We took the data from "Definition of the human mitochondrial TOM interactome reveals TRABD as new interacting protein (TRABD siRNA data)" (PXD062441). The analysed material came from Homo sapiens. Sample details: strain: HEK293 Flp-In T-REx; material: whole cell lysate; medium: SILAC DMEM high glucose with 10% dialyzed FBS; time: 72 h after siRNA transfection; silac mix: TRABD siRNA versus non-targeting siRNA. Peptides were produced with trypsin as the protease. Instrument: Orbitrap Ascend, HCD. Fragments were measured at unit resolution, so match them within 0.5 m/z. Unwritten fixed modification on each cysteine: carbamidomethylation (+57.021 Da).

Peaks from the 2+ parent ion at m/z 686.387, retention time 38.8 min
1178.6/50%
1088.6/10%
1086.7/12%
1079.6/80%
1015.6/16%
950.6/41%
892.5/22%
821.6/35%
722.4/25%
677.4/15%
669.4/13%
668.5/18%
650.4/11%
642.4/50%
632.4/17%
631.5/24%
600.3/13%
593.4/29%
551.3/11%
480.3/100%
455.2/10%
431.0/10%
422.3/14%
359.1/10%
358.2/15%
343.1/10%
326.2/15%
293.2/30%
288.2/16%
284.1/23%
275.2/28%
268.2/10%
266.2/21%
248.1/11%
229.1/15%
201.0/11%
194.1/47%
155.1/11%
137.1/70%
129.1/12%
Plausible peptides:
* GK[+8.0142]VEEVELPVEK[+8.0142]: firm
Modified residues: a heavy SILAC label on K2 and a heavy SILAC label on K12
Bond coverage: 9 of 11
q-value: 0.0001
Precursor neutral mass: 1370.759 Da
Order not shown by the fragments: G1-K2, P9-V10
Explained peaks: y1 = 155.1 | y2 = 284.1 | y4 = 480.3 | y5 = 593.4 | y6 = 722.4 | y7 = 821.6 | y8 = 950.6 | y9 = 1079.6 | y10 = 1178.6 | b2 = 194.1 | b3 = 293.2 | b4 = 422.3 | b5 = 551.3 | b6 = 650.4 | b8 = 892.5 | b10 = 1088.6 | y1-18 = 137.1 | y2-18 = 266.2 | b3-18 = 275.2 | parent-18(2+) = 677.4